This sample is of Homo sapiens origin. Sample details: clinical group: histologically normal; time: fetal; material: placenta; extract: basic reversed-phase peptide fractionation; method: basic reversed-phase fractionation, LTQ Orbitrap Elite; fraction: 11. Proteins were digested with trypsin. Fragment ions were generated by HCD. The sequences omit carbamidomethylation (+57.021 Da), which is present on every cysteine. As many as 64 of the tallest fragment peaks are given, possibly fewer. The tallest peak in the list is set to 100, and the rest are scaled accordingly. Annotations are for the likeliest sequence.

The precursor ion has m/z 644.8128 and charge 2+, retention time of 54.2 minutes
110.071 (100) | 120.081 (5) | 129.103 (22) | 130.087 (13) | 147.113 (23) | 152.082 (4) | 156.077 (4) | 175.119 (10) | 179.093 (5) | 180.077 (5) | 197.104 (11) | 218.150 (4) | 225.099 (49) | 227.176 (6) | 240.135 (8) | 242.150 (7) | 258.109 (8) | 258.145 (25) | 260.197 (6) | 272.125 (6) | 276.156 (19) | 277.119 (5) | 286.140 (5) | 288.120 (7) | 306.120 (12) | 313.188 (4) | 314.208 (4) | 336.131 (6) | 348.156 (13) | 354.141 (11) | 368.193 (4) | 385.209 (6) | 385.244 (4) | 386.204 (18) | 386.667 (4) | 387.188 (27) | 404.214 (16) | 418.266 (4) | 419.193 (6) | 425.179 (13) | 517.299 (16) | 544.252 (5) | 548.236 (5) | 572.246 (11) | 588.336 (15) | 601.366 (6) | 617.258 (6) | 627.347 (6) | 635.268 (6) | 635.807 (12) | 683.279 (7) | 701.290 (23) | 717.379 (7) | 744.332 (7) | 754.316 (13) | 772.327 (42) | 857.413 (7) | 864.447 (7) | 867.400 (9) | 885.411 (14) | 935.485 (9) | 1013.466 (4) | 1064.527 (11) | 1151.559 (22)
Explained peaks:
m/z 110.071: immonium H
m/z 120.081: immonium F
m/z 129.103: y1-H2O
m/z 130.087: y1-NH3
m/z 147.113: y1
m/z 197.104: a2
m/z 225.099: b2
m/z 242.150: internal-LQ
m/z 258.109: internal-QQ(+0.98)
m/z 258.145: y2-H2O
m/z 276.156: y2
m/z 277.119: internal-FE
m/z 288.120: internal-SEA
m/z 313.188: internal-ALQ
m/z 336.131: b3-H2O
m/z 348.156: internal-EAF
m/z 354.141: b3
m/z 386.204: y3-H2O
m/z 386.667: b7^2
m/z 387.188: y3-NH3
m/z 404.214: y3
m/z 419.193: internal-AFEA
m/z 425.179: b4
m/z 517.299: y4
m/z 544.252: a5
m/z 572.246: b5
m/z 588.336: y5
m/z 635.807: prec-H2O^2
m/z 683.279: b6-H2O
m/z 701.290: b6
m/z 717.379: y6
m/z 744.332: a7
m/z 754.316: b7-H2O
m/z 772.327: b7
m/z 857.413: a8
m/z 864.447: y7
m/z 867.400: b8-H2O
m/z 885.411: b8
m/z 935.485: y8
m/z 1013.466: b9
m/z 1064.527: y9
m/z 1151.559: y10
Candidates: {"HSEAFEALQQ(+0.98)K": "99%"}
Calculated monoisotopic mass: 1287.6095 Da; Cleavages seen: 10 of 10; Protein's organism: Homo sapiens